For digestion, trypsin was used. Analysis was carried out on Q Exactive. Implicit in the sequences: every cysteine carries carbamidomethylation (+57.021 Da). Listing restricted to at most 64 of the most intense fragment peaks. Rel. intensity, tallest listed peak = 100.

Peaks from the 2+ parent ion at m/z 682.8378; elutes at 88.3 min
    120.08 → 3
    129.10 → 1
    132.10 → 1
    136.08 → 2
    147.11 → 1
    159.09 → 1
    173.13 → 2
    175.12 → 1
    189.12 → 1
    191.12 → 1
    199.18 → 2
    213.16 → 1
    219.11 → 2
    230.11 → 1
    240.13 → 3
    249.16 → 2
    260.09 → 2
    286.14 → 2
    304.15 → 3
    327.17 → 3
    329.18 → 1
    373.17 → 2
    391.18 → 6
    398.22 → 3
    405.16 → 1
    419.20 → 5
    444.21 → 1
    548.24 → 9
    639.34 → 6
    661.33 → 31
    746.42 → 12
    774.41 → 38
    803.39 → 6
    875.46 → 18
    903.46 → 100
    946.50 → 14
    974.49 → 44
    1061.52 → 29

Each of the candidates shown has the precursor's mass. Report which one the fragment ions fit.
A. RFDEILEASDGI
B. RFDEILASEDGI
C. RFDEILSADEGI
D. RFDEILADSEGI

A, which is RFDEILEASDGI. Compare the matched b and y ions: 11 for A, 8 for B, 6 for C and 6 for D.

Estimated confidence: 99%
Peaks accounted for: 120.08 imm(F), 132.10 y1, 189.12 y2, 260.09 internal SDG, 286.14 y3-H2O, 304.15 y3, 373.17 y4-H2O, 391.18 y4, 419.20 b3, 444.21 y5-H2O, 548.24 b4, 661.33 b5, 774.41 b6, 875.46 a7, 903.46 b7, 946.50 a8, 974.49 b8, 1061.52 b9